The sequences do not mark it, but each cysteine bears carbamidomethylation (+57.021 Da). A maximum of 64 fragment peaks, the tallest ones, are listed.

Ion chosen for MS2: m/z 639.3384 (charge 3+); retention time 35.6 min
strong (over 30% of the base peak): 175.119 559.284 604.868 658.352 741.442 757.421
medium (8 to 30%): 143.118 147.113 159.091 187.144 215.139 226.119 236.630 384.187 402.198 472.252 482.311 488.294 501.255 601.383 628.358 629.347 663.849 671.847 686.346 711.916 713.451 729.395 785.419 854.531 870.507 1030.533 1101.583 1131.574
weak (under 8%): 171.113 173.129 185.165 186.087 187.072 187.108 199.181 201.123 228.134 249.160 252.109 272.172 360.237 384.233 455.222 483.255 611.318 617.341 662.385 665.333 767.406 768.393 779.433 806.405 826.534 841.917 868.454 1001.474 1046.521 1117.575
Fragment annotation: 175.119 = y1 | 472.252 = y4 | 236.630 = y4++ | 559.284 = y5 | 658.352 = y6 | 757.421 = y7 | 870.507 = y8 | 1030.533 = y9 | 1131.574 = y10 | 187.108 = b2 | 402.198 = b4 | 686.346 = b7 | 785.419 = b8 | 455.222 = y4-NH3 | 384.187 = b4-H2O | 483.255 = b5-H2O | 611.318 = b6-H2O | 767.406 = b8-H2O | 768.393 = b8-NH3 | 868.454 = b9-H2O | 173.129 = TV-CO internal | 186.087 = QG internal | 201.123 = TV internal | 228.134 = VQ internal
ID: VSNTVQGVTCLVVSPAER (prob. 99%)
Formula: C80H138N24O28S | Calculated monoisotopic mass: 1914.9833 Da | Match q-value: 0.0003

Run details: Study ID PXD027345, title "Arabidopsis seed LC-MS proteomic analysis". Source species: Arabidopsis thaliana. Freeze-dried seeds extracted in Tris/sucrose/KCl/MgCl2 buffer with cycloheximide and chloramphenicol; chloroform/methanol precipitation; tryptic digest; Oasis HLB SPE cleanup; nanoAcquity 2-D UPLC coupled to Q Exactive HF. Conditions of this sample: strain: Columbia-0; material: germinating seeds; genotype: wild type; extract: total protein, chloroform/methanol precipitation, tryptic digest. Proteins were cut into peptides with trypsin. Acquired on Q Exactive HF with HCD.